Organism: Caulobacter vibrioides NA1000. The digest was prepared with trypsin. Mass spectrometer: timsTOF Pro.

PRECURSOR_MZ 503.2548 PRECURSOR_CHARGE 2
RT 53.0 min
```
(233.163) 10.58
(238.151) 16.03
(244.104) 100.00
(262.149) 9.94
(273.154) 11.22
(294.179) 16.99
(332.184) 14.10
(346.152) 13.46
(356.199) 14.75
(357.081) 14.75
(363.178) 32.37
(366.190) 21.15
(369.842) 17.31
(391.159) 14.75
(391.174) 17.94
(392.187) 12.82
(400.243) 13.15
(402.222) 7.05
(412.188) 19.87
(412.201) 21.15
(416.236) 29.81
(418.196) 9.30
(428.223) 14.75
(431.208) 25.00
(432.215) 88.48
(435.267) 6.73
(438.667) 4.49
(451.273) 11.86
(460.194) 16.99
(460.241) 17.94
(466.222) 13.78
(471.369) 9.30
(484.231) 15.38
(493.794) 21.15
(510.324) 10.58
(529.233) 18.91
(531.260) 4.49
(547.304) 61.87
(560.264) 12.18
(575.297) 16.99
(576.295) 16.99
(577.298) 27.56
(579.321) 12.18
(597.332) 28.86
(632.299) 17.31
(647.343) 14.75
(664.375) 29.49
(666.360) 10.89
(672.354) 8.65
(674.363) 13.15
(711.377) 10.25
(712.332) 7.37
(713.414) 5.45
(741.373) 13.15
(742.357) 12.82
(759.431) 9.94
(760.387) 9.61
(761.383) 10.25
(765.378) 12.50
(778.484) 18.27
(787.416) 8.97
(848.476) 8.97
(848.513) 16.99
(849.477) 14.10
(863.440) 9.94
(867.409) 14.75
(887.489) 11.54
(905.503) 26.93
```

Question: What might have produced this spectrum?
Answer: GWFLAPSVE [95%]

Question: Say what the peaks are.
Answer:
  244.104 b2
  363.178 a3
  391.174 b3
  431.208 y4
  484.231 y5-H2O
  547.304 a5
  575.297 b5
  597.332 y6-H2O
  672.354 b6
  741.373 b7-H2O